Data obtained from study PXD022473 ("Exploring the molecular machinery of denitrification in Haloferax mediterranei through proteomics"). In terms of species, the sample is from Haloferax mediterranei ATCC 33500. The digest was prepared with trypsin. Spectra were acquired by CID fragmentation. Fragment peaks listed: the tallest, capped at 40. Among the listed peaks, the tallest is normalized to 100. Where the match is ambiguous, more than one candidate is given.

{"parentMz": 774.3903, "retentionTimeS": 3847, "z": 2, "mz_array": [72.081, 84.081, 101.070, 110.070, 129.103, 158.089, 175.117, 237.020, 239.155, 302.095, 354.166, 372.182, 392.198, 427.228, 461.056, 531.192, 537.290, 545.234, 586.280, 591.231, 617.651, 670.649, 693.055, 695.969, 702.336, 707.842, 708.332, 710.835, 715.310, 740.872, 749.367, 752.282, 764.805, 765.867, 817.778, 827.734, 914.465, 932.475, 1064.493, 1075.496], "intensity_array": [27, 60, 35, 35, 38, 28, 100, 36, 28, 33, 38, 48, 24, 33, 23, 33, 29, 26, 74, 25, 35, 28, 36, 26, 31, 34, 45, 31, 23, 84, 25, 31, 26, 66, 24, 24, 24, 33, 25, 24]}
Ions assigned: 175.117 = y1 | 765.867 = precursor-NH3 2+ | 84.081 = K-NH3 immonium | 372.182 = b3 | 101.070 = Q immonium | 932.475 = y8 | 914.465 = y8-H2O
Hits:
- KQDMLDEEIASIR (confidence 0.90)
Molecular formula: C64H110N18O24S
Theoretical neutral mass: 1546.7661 Da
Bond coverage: 3 of 12
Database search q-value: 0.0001
Protein match: Prefoldin subunit alpha (pfdA, I3R0W2)
Measured neutral mass: 1546.766 Da